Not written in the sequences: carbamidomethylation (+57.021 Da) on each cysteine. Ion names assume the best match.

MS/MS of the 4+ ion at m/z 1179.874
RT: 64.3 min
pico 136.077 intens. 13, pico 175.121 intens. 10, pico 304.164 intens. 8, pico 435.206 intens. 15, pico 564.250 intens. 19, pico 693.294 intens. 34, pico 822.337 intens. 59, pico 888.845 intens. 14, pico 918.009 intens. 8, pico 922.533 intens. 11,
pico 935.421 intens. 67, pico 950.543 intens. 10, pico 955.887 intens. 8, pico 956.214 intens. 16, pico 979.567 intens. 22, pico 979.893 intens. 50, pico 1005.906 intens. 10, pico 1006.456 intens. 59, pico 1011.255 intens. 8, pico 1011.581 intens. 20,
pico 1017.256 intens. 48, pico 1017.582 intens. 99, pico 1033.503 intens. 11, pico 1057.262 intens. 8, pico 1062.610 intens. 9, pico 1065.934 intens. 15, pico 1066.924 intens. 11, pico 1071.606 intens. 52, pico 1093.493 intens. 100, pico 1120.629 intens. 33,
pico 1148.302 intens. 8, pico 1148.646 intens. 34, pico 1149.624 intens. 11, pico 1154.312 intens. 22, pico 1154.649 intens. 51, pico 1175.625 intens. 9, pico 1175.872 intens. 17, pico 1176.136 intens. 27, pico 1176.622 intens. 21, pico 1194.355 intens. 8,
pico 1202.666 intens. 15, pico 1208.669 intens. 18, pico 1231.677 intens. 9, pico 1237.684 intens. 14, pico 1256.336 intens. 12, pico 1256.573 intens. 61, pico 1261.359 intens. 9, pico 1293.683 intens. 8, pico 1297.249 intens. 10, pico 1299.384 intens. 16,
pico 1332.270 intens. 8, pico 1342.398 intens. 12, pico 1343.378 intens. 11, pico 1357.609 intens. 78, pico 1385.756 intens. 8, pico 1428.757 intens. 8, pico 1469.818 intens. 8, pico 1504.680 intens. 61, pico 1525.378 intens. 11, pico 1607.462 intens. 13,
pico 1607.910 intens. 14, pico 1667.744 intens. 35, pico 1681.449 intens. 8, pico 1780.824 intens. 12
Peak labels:
  136.077 immonium Y
  175.121 y1
  304.164 y2
  435.206 y3
  564.250 y4
  693.294 y5
  822.337 y6
  935.421 y7
  1006.456 y8
  1017.256 b27+++
  1017.582 b27+++ 13C
  1033.503 b9
  1071.606 b28+++
  1093.493 y9
  1120.629 b29+++
  1154.312 b30+++
  1154.649 b30+++ 13C
  1175.625 precursor-NH3++++
  1175.872 precursor-NH3++++ 13C
  1208.669 b31+++
  1231.677 b21-NH3++
  1237.684 b32+++
  1261.359 b33+++
  1332.270 b23++
  1357.609 y11
  1504.680 y12
  1525.378 b27++
  1667.744 y13
  1780.824 y14
ID: AENTQFVKDFLKGNIKKELFKLATTALYFTYSALEEEMER, 90%
Elemental formula: C216H335N51O65S | Matched intensity: 65% | Cleavages seen: 16 of 39

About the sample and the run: The sample originates from Homo sapiens. The peptides result from digestion with trypsin. The experiment used HCD for fragmentation.